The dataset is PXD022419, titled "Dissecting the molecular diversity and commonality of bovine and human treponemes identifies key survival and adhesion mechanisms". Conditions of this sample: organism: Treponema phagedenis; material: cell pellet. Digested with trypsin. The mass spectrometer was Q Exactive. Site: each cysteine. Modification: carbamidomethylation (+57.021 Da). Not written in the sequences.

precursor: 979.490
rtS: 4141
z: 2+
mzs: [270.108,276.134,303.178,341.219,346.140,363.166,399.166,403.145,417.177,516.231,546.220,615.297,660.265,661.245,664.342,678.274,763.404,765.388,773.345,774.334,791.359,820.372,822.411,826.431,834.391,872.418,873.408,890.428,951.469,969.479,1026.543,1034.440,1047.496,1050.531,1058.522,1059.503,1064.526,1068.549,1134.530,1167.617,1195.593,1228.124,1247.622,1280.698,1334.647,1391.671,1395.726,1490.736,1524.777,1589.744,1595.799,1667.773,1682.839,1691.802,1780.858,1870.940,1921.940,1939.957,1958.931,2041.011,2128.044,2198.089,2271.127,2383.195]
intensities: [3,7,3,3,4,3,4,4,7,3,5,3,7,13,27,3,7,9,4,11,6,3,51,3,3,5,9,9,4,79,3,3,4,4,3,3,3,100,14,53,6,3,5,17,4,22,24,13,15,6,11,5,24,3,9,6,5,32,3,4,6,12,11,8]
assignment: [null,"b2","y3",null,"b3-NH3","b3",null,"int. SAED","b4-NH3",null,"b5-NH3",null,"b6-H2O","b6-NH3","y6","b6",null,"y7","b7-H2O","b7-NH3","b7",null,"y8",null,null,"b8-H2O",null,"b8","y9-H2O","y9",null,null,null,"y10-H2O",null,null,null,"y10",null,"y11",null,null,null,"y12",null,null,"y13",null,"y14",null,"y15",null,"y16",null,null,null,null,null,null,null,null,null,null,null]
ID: QFSAEDLVVFGTPTYAGR (confidence 99%)
Calculated mass: 1956.9581 Da
Matched intensity: 68%
Residues the ladder does not order: Q1-F2, P13-Y15, A16-R18
Likely interfering peptide: IVQTQGDSETFQQALAASFLISADQAHGTHPNYLEK [z=4] - b3 341.219, y6 763.404, y9 1058.522, y10 1195.593, y15 1667.773, y16 1780.858, y18 2041.011, y19 2128.044, y22 2383.195